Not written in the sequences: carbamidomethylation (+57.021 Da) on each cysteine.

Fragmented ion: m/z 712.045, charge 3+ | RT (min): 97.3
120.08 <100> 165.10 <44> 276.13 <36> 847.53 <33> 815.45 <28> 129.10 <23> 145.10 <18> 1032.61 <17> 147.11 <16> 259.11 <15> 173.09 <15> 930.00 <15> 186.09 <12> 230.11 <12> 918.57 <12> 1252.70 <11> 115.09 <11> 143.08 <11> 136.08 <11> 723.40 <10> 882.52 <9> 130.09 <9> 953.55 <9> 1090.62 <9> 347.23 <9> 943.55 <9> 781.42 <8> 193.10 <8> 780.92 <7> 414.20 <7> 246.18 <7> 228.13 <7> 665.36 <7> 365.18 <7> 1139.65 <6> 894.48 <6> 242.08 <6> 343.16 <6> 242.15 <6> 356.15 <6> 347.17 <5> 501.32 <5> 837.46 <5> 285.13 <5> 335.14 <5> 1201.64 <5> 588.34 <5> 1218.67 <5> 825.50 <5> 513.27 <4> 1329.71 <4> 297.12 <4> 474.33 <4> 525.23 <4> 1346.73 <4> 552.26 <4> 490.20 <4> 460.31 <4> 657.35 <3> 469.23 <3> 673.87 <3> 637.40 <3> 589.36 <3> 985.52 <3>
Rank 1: FQANLDVQQFKPEEITVK - 0.99
Modified residues: none; Monoisotopic mass: 2133.1106 Da; Share of listed intensity explained: 57%; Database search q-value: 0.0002; Source protein: SHSP domain-containing protein (GEV33_012672, A0A8J6H942); Order not shown by the fragments: F1-Q2, P12-E13
Peak identities:
  147.11 y1+
  246.18 y2+
  347.23 y3+
  460.31 y4+
  589.36 y5+
  815.45 y7+
  943.55 y8+
  1090.62 y9+
  1218.67 y10+
  1346.73 y11+
  673.87 y11++
  723.40 y12++
  780.92 y13++
  837.46 y14++
  894.48 y15++
  930.00 y16++
  276.13 b2+
  347.17 b3+
  129.10 y1-H2O+
  130.09 y1-NH3+
  1201.64 y10-NH3+
  1329.71 y11-NH3+
  665.36 y11-NH3++
  985.52 y17-NH3++
  259.11 b2-NH3+
  186.09 int. AN
  228.13 int. NL
  343.16 int. NLD
  356.15 int. PEE
  414.20 int. ANLD
  469.23 int. PEEI
  120.08 Imm-F
  781.42 y13++ isotope
Further peaks fit a co-eluting peptide: TAGYNAPLYTLIK, charge 2, m/z 712.89; its peaks: b2+ 173.09, b3+ 230.11, y4+ 474.33, y7+ 847.53, y8+ 918.57, y9+ 1032.61, y11+ 1252.70

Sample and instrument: Source species: Tenebrio molitor. Proteolysis: trypsin. Acquired on Q Exactive HF with HCD.